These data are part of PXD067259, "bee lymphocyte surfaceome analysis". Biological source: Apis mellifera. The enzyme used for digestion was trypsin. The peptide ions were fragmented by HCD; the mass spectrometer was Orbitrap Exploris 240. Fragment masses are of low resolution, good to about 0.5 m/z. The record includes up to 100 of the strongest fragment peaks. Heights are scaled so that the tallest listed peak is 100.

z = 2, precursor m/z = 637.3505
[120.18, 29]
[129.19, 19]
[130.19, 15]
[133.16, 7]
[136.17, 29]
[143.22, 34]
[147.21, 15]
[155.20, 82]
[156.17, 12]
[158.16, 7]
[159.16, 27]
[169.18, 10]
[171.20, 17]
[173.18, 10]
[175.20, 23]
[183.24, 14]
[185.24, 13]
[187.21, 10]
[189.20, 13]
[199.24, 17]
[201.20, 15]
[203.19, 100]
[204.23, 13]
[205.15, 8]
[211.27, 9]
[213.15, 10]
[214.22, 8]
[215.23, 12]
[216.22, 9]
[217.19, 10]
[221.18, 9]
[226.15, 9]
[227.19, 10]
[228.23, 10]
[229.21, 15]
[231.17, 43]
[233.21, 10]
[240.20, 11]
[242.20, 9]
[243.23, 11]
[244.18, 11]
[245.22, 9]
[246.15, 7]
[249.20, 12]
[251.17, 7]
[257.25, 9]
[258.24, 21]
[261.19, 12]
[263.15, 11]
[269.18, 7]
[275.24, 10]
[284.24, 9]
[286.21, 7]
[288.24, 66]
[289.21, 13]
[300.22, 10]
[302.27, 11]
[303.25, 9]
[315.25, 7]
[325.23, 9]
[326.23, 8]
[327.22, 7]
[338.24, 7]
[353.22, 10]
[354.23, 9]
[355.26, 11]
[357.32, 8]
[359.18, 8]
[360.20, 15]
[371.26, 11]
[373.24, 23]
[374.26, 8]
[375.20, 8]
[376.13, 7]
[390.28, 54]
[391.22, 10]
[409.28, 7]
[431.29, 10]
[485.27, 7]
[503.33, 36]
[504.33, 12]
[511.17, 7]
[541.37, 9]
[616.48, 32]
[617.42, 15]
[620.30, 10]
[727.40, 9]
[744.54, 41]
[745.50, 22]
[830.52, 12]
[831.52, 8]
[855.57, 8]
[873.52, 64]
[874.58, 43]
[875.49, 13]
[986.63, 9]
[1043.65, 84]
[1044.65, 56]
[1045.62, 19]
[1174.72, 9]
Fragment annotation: {"158.16": "y1-NH3", "175.20": "y1", "203.19": "a2", "213.15": "b2-H2O", "231.17": "b2", "286.21": "y2-NH3", "288.24": "b3", "303.25": "y2", "373.24": "a4 or y3-NH3", "390.28": "y3", "391.22": "y3 M+1", "503.33": "y4", "504.33": "y4 M+1", "616.48": "y5", "617.42": "y5 M+1", "744.54": "y6", "745.50": "y6 M+1", "855.57": "y7-H2O", "873.52": "y7", "874.58": "y7 M+1", "986.63": "y8", "1043.65": "y9", "1044.65": "y9 M+1", "1174.72": "y10"}
Rank 1: VMGIEQLISQR
Assignment confidence: 99%
Formula: C54H96N16O17S; Calculated mass: 1272.6860 Da; Precursor error: +0.3 ppm; Share of listed intensity explained: 45%; Cleavages seen: 10 of 10; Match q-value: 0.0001; Source protein: Nucleoprotein TPR isoform X1 (LOC413792, A0A7M7MP33); Location: 85-95; Residues the ladder does not order: none